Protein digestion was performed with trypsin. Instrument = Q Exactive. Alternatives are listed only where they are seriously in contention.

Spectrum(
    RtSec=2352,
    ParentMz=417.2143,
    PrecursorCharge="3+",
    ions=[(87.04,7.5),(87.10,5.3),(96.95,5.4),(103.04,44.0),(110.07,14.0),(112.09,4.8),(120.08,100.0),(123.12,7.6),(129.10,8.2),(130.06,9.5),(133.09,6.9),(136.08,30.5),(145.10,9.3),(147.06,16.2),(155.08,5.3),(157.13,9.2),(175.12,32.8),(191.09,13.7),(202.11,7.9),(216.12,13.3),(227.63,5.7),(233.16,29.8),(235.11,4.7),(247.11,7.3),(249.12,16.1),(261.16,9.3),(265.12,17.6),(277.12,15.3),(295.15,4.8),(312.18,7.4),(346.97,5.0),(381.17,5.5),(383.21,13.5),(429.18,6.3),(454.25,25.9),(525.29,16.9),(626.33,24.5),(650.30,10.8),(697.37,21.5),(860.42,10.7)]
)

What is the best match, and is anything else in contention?
LFEYATAAAHR (confidence 99%)

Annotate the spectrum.
y1 175.12
y2 312.18
y3 383.21
y4 454.25
y4++ 227.63
y5 525.29
y6 626.33
y7 697.37
b2 261.16
y2-NH3 295.15
a2 233.16
internal FE-CO 249.12
internal FE 277.12
H immonium 110.07
R-NH3 immonium 112.09
F immonium 120.08
Y immonium 136.08

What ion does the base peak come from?
Identity of m/z 120.08: F immonium - the immonium ion of phenylalanine.

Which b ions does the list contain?
b2.

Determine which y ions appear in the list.
y1, y2, y3, y4, y5, y6 and y7.

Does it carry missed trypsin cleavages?
None present.